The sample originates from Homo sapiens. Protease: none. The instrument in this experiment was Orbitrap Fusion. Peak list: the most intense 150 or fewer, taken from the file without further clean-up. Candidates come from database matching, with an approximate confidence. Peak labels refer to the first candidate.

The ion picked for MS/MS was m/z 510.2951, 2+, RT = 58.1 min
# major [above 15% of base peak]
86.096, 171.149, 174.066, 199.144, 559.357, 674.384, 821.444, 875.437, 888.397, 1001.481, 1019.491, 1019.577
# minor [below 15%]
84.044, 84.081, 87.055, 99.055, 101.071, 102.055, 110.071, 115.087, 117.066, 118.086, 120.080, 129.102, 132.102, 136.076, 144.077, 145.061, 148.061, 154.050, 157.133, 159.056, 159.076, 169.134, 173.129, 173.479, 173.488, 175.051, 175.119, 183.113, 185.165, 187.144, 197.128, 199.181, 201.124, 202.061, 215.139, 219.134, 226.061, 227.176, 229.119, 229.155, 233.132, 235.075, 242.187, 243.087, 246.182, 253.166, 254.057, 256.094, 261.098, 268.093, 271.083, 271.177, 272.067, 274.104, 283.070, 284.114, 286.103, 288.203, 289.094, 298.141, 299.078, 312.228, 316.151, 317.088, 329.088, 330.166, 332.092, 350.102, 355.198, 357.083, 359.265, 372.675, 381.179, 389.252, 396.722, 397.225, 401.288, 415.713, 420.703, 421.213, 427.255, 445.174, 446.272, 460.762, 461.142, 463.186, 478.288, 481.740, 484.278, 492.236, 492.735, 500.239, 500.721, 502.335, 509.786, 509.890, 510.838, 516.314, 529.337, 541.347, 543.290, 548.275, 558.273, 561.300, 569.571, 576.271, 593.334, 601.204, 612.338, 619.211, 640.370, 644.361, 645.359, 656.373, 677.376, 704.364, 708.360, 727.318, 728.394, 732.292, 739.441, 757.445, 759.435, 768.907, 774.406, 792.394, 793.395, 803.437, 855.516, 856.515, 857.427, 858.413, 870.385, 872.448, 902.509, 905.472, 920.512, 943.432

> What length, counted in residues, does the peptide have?
Residues: 9.

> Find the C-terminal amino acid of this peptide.
Residue: valine (V).

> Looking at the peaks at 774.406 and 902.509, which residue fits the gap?
The observed gap, 128.103, agrees with the residue mass of lysine (K), 128.095.

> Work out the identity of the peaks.
y1+ +V 118.09 | y2+ +K 246.18 | y3+ +I 359.27 | y5+ +SM[Oxidation] 593.33 | y6+ +D 708.36 | y7+ +L 821.44 | y8+ +V 920.51 | y8++ 460.76 | b2+ +VV 199.14 | b3+ +L 312.23 | b4+ +D 427.26 | b7+ +SM[Oxidation]I 774.41 | b8+ +K 902.51 | y2-NH3+ 229.16 | y5-CH4SO+ 529.34 | y6-CH4SO+ 644.36 | y7-CH4SO+ 757.45 | y7-H2O+ 803.44 | y8-CH4SO+ 856.52 | a2+ 171.15 | parent+ 1019.58 | int LDS-H2O 298.14 | int LDS 316.15 | int DSM[Oxidation]-H2O 332.09 | int DSM[Oxidation] 350.10 | int LDSM[Oxidation] 463.19 | immonium K-NH3 84.08 | immonium L/I 86.10

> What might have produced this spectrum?
VVLDSM[Oxidation]IKV
Est. probability: 0.99
Other contenders: nothing close

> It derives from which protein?
WD repeat domain phosphoinositide-interacting protein 3 (WDR45B, Q5MNZ6), residues 114 to 122.

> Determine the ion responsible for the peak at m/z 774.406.
Ion b7+ is the peak at m/z 774.406: the first 7 residues (VVLDSMI), charge 1+.